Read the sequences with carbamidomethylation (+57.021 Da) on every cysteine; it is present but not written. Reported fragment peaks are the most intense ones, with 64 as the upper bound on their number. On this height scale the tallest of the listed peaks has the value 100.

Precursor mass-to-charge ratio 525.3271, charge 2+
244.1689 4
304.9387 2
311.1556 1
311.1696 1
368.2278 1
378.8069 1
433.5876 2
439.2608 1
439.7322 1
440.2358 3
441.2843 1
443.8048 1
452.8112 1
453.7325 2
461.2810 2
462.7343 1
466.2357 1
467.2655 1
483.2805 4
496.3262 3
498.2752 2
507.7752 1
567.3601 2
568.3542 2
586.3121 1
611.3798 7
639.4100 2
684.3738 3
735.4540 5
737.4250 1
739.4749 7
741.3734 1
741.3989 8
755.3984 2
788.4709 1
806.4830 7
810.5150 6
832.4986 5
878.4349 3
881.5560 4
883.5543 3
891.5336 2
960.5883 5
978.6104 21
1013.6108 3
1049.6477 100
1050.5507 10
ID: APAAKKPAAPK, high, 99%
Modifications: none
Chemical formula: C48H84N14O12
Monoisotopic mass: 1048.6393 Da
Precursor error: +0.3 ppm
Cleavages seen: 8 of 10
Measured neutral mass: 1048.640 Da
Order not shown by the fragments: P7-A8, P10-K11
Peaks accounted for:
244.17	y2
311.17	b4
368.23	b8^2
439.26	b5
441.28	y9^2
567.36	b6
611.38	y6
735.45	b8
739.47	y7
788.47	b9-18
806.48	b9
810.52	y8
881.56	y9
978.61	y10
1049.65	prec
Likely interfering peptide: ATHGVSVSHR/2 at m/z 525.77, with b5 466.24, y4 498.28, y6 684.37, y7 741.40

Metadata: The sample comes from Caulobacter vibrioides NA1000. Sample conditions: strain: NA1000; medium: PYE. The proteins underwent trypsin digestion. Measured on timsTOF Pro.